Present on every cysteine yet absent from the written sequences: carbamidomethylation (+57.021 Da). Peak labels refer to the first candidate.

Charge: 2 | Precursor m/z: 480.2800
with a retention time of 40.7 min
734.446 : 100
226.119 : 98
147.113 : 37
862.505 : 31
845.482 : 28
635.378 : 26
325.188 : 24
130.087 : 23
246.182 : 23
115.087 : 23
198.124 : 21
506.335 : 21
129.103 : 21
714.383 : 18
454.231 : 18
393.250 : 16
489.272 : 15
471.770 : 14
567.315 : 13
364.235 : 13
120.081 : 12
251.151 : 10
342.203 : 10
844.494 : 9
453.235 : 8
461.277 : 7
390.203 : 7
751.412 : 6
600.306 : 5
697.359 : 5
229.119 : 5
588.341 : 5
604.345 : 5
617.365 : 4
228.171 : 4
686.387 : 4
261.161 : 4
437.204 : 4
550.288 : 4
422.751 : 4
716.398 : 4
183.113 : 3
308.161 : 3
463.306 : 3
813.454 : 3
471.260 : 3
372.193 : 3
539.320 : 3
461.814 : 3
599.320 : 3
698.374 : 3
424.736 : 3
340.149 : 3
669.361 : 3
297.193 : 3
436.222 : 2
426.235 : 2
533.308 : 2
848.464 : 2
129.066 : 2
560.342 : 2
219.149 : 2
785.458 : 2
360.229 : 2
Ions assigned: 120.08 is imm(F); 129.10 is y1-H2O; 130.09 is y1-NH3; 147.11 is y1; 198.12 is a2; 226.12 is b2; 228.17 is y2-H2O; 229.12 is internal VE; 246.18 is y2; 261.16 is internal LF; 297.19 is a3; 308.16 is b3-NH3; 325.19 is b3; 342.20 is internal VEL; 360.23 is internal LFV; 372.19 is internal ELF-H2O; 390.20 is internal ELF; 393.25 is y3; 422.75 is y7-H2O++; 426.24 is a4; 436.22 is b4-H2O; 437.20 is b4-NH3; 454.23 is b4; 471.77 is p-NH3++; 489.27 is internal VELF; 506.34 is y4; 539.32 is a5; 550.29 is b5-NH3; 567.32 is b5; 617.37 is y5-H2O; 635.38 is y5; 686.39 is a6; 697.36 is b6-NH3; 714.38 is b6; 734.45 is y6; 785.46 is a7; 813.45 is b7; 844.49 is y7-H2O; 845.48 is y7-NH3; 862.51 is y7
Peptide candidates:
1) PQVELFVK (prob. 0.90)
Theoretical neutral mass: 958.5488 Da | Organism: Homo sapiens | Neutral mass: 958.545 Da | Residues whose order the peaks leave open: none

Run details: Sample source (organism): Homo sapiens. Fragmentation mode: HCD.